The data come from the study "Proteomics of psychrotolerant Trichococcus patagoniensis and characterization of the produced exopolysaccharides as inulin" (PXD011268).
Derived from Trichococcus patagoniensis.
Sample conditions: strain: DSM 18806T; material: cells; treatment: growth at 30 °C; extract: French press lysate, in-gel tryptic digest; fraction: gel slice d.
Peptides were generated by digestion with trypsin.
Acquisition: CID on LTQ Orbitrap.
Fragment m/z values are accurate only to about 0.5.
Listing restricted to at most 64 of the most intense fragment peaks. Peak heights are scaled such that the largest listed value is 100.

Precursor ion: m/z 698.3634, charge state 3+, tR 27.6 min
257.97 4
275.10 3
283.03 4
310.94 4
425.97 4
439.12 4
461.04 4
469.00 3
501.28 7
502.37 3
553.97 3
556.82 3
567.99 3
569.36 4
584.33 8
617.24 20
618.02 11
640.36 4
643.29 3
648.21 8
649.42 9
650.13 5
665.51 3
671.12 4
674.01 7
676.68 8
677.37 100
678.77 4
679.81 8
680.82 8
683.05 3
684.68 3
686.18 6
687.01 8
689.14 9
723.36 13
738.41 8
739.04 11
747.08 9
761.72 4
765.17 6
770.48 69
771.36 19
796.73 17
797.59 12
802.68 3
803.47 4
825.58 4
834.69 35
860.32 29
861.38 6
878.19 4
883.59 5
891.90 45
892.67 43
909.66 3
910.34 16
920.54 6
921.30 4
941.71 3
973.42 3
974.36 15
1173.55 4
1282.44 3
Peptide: FYDKPRIPTDIVM[Oxidation]PEQK
Match confidence: 0.99
Other candidates: none in contention
Modifications: oxidation on M13; Elemental formula: C95H149N23O28S; Error: +1.0 ppm; Share of listed intensity explained: 48%; Backbone bonds with an ion: 11 of 16; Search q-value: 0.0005; Protein match: Pyruvate carboxylase (C8U37_10548, A0A2T5IMW3); Protein positions: 487-503; Taxon: Trichococcus patagoniensis; Measured neutral mass: 2092.068 Da; Order not shown by the fragments: P5-I7, P8-D10, P14-E15
Matched peaks:
ion	m/z
y2	275.10
a2	283.03
b2	310.94
b3	425.97
y4	501.28
y4 13C	502.37
b10++	617.24
y5	648.21
y16+++	649.42
b11++	674.01
b12++	723.36
y6	747.08
y13++	770.48
b13++	796.73
y14++	834.69
y7	860.32
y7 13C	861.38
y15++	891.90
b15++	910.34
b7	920.54
y16++	973.42
b16++	974.36
y10	1173.55